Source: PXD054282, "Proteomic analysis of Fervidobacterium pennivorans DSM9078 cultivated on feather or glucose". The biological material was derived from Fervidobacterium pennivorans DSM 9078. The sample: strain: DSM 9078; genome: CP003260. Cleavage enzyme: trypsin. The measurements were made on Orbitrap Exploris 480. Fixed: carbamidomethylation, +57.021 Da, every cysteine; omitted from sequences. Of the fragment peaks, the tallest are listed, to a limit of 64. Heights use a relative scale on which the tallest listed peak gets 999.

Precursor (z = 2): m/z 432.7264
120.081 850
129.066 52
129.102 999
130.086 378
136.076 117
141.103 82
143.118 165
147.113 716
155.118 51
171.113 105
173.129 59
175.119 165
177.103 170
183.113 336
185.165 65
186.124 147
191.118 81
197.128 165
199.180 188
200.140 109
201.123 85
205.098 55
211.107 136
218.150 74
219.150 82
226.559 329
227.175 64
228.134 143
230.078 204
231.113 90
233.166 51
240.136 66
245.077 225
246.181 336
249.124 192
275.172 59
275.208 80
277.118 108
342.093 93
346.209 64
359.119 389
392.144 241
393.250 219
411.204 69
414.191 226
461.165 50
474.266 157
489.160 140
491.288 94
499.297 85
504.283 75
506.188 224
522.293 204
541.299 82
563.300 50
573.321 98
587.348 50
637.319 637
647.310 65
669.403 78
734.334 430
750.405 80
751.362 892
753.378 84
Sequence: LNDEFVK, 0.50; else INDEFVK, 0.50
Neutral mass: 863.438 Da
Explained peaks for the leading candidate:
120.081  imm(F)
129.102  y1-H2O
130.086  y1-NH3
147.113  y1
200.140  a2
211.107  b2-NH3
228.134  b2
230.078  internal ND
245.077  internal DE
246.181  y2
249.124  internal EF-CO
277.118  internal EF
359.119  internal NDE
392.144  internal DEF
393.250  y3
504.283  y4-H2O
506.188  internal NDEF
522.293  y4
637.319  y5
734.334  y6-NH3
751.362  y6